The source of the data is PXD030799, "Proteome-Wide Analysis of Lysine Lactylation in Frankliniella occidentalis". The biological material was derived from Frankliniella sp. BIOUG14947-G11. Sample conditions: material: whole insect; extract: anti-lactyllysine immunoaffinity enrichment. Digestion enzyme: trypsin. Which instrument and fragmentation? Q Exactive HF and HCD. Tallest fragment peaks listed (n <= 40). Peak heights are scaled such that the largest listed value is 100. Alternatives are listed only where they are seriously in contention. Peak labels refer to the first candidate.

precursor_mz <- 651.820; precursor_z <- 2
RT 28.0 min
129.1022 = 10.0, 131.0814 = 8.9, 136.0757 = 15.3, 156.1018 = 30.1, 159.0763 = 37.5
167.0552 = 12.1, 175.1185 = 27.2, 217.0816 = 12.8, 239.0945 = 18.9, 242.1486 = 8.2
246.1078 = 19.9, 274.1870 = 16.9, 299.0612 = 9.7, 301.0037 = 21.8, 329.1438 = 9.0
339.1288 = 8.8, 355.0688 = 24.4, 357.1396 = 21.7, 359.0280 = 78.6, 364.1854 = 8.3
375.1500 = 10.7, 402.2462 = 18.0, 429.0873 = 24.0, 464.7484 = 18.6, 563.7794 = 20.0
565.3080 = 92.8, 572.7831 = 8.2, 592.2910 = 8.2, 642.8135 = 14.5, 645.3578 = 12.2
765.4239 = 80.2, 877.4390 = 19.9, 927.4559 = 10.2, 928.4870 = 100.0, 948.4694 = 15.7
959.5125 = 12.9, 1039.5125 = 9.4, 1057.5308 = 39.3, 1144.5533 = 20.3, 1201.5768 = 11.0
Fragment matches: {"175.1185": "y1", "274.1870": "y2", "402.2462": "y3", "565.3080": "y4", "765.4239": "y5", "928.4870": "y6", "464.7484": "y6^2+", "1057.5308": "y7", "1144.5533": "y8", "572.7831": "y8^2+", "1201.5768": "y9", "159.0763": "b2", "246.1078": "b3", "375.1500": "b4", "1039.5125": "y7-H2O", "563.7794": "y8-H2O^2+", "592.2910": "y9-H2O^2+", "357.1396": "b4-H2O", "131.0814": "a2", "642.8135": "p-H2O^2+", "217.0816": "int SE", "364.1854": "int YK[Lactyl]", "136.0757": "immonium Y"}
Suggested sequence: TGSEYK[Lactyl]YQVR
Probability correct: 90%
Lower-ranked matches: none found
Modifications: lactylation on K6
Molecular formula: C57H87N15O20
Matched intensity: 65%
Cleavages seen: 9 of 9
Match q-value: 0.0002